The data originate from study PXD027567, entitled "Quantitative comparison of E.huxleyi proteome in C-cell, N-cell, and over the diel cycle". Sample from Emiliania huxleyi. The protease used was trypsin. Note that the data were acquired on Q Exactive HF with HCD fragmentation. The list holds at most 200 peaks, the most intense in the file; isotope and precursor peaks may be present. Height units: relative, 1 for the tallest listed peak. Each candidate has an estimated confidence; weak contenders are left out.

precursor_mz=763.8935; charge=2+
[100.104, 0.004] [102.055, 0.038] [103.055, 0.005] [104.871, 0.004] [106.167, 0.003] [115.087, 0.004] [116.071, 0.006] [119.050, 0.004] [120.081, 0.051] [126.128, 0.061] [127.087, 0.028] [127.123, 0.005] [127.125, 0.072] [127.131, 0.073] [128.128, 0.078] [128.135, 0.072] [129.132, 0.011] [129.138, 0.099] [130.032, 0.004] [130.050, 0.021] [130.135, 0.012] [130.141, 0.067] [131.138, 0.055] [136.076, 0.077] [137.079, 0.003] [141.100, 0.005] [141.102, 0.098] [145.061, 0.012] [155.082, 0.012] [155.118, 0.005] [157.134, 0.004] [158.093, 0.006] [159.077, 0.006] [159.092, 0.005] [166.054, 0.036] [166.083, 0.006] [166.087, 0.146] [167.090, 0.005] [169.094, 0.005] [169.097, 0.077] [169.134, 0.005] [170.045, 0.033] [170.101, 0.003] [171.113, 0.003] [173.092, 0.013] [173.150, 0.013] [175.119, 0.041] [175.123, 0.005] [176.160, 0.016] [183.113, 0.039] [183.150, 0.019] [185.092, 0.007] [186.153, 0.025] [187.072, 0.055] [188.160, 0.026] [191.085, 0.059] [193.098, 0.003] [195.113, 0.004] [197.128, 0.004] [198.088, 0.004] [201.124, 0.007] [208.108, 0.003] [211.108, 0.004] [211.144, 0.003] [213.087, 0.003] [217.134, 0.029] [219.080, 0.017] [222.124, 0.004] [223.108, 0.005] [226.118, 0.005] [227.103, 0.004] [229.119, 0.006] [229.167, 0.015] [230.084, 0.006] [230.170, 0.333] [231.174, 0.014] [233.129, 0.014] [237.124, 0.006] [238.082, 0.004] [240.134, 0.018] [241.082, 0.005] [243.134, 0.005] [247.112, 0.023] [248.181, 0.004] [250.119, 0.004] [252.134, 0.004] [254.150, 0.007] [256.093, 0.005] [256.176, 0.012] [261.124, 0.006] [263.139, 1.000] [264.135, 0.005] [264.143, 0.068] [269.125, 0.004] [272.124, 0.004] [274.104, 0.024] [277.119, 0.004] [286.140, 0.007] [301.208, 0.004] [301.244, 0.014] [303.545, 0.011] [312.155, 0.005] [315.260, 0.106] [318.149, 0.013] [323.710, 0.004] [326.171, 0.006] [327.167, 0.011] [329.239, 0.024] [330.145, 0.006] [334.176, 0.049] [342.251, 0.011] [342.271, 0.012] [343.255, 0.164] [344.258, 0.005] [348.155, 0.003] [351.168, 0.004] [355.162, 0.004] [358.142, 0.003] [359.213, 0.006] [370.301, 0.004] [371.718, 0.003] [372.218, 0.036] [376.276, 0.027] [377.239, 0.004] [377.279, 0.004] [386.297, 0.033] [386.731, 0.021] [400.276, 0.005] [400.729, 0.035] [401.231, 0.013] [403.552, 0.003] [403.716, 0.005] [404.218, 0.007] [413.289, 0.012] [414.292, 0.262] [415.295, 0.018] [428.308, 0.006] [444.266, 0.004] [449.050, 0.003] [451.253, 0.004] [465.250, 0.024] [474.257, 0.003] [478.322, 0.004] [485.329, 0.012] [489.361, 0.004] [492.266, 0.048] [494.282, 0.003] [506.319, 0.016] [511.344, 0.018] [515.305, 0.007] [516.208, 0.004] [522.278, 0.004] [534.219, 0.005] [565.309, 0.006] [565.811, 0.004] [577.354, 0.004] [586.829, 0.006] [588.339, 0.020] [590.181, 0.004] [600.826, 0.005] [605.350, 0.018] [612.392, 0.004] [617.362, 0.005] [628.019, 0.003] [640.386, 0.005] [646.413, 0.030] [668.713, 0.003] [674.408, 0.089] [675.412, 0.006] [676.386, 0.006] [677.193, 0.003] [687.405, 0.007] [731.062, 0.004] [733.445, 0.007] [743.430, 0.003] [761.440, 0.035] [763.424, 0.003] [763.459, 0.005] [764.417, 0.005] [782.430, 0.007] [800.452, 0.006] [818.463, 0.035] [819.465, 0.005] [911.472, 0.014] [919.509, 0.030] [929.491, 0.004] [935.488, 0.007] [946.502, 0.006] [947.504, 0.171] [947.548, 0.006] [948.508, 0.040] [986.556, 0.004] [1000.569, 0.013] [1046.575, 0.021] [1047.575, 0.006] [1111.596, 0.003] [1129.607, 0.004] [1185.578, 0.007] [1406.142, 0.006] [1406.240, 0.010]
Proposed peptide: [+229.1629]-IAPYSGEVM[+15.9949]APF (99%)
Theoretical neutral mass: 1525.7690 Da; Error: +2.3 ppm; Bond coverage: 11 of 11; Neutral mass: 1525.772 Da; Peptide ends: one end was not made by the enzyme; Stretches of unproven order: none
Peak assignments: imm. E (102.055), imm. F (120.081), reporter (126.128), reporter (127.123), reporter (127.125), reporter (127.131), reporter (128.128), reporter (128.135), reporter (129.132), reporter (129.138), reporter (130.135), reporter (130.141), reporter (131.138), imm. Y (136.076), imm. Y iso1 (137.079), int. AP-CO (141.102), int. SG (145.061), int. GE-CO (159.077), y1 (166.087), y1 iso1 (167.090), int. AP (169.097), int. AP iso1 (170.101), int. GE (187.072), int. M[+15.9949]A-CO (191.085), int. EV-CO (201.124), int. EV-H2O (211.108), int. M[+15.9949]A (219.080), int. EV (229.119), cleaved tag (230.170), cleaved tag iso1 (231.174), int. PY-CO (233.129), int. VM[+15.9949] (247.112), int. SGE-H2O (256.093), int. PY (261.124), y2 (263.139), y2 iso1 (264.143), int. SGE (274.104), int. GEV (286.140), a1 (315.260), int. VM[+15.9949]A (318.149), int. PYS-H2O (330.145), y3 (334.176), b1 (343.255), b1 iso1 (344.258), int. PYS (348.155), a2 (386.297), b2 (414.292), b2 iso1 (415.295), b3 (511.344), int. PYSGE (534.219), a4 (646.413), b4 (674.408), b4 iso1 (675.412), a5 (733.445), b5-H2O (743.430), b5 (761.440), b6-H2O (800.452), b6 (818.463), b6 iso1 (819.465), a7 (919.509), b7-H2O (929.491), b7 (947.504), b7 iso1 (948.508), b8 (1046.575), b8 iso1 (1047.575), b9-CH4SO (1129.607)